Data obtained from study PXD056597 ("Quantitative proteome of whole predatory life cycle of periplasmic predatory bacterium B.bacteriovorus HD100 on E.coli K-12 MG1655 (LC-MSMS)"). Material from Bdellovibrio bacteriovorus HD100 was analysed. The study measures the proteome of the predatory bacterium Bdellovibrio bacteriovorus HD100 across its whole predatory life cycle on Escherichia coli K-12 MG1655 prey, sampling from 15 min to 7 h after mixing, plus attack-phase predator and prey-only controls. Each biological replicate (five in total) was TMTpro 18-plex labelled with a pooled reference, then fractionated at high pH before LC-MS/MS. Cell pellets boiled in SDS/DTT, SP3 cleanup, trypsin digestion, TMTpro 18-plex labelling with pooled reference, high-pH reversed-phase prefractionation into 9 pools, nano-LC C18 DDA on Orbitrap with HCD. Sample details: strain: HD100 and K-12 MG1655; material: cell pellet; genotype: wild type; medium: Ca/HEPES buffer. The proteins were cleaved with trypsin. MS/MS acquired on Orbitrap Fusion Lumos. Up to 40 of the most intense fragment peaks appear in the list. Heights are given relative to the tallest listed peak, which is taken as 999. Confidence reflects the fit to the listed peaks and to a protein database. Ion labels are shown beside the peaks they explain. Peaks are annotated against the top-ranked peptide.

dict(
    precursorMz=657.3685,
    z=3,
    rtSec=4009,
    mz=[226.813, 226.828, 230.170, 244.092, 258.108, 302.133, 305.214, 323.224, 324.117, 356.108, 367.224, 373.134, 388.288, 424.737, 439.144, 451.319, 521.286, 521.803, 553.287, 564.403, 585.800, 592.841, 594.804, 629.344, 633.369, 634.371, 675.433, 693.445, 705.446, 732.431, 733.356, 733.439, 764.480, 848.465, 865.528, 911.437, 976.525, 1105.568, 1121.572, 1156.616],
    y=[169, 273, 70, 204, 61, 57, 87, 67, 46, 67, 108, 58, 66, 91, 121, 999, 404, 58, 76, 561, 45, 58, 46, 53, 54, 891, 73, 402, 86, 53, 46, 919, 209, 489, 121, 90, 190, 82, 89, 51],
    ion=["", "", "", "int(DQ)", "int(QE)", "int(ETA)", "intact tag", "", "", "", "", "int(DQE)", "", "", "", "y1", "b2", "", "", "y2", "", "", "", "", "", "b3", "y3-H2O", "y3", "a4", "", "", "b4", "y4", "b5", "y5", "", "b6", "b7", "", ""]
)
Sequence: (+304.21)-TDLVDQETAELK(+304.21) [high, 99%]
Formula: C73[13C]14H146N16[15N]4O30
Calculated monoisotopic mass: 1969.0865 Da
Matched intensity: 77%
Bond coverage: 10 of 11
Protein: Glutamyl-tRNA amidotransferase (Bd0240, Q6MR59)
Location: 74-85
Precursor neutral mass: 1969.084 Da
Residues the ladder does not order: T1-D2